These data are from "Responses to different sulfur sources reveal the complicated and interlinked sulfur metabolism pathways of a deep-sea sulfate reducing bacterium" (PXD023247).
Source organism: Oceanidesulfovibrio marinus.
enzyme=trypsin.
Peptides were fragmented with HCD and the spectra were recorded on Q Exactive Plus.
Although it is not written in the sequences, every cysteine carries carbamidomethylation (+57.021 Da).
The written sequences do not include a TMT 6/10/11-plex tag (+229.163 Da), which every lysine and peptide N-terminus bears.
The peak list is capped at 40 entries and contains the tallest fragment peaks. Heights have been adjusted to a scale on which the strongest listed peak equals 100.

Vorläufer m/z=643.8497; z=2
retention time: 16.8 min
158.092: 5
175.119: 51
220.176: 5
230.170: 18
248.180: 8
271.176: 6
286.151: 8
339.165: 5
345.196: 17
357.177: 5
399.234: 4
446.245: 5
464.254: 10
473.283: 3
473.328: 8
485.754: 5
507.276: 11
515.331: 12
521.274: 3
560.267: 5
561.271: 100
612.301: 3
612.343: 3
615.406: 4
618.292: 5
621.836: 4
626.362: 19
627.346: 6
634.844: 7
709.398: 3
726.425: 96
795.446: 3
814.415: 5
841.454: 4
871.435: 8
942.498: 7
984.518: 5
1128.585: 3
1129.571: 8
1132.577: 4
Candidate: DTN(deam)GPVGIQR
Reliability: 99%
Lower-ranked matches: nothing close
Modifications: deamidation on N3
Calculated monoisotopic mass: 1285.6829 Da
Bonds covered: 8 of 9
Assigned peaks: y1-NH3 (158.092); y1 (175.119); tag ion (230.170); y2-NH3 (286.151); b1 (345.196); y3-NH3 (399.234); b2 (446.245); y4 (473.283); b3 (561.271); b4 (618.292); parent-H2O++ (634.844); y7-NH3 (709.398); y7 (726.425); b6 (814.415); y8 (841.454); b7 (871.435); y9 (942.498); b8 (984.518)